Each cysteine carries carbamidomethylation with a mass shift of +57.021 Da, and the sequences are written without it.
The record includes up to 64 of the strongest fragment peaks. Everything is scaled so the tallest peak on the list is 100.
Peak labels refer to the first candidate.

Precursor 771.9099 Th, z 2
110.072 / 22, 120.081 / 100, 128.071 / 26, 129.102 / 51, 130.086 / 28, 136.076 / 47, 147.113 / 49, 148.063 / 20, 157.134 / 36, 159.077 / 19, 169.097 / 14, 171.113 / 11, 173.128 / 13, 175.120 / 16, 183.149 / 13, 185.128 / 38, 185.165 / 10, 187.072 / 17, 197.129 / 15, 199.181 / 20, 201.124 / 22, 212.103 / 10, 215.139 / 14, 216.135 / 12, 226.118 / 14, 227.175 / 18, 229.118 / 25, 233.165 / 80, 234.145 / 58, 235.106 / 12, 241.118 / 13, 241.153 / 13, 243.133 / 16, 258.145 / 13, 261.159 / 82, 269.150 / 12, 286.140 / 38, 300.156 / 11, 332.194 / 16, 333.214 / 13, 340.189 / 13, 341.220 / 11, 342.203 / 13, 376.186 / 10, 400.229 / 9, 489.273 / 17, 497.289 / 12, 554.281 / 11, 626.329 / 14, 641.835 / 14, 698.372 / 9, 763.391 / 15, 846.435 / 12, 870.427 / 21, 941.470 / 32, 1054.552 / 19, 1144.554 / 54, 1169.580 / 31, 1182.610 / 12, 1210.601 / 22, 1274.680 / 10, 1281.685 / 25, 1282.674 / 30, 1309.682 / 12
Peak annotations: no assignments
Match: none found

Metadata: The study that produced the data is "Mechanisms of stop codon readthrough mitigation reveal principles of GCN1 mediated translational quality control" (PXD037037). Organisms in this study: Caenorhabditis elegans and Homo sapiens. The protein sample was treated with trypsin for digestion. Recorded with HCD fragmentation (instrument: Q Exactive HF).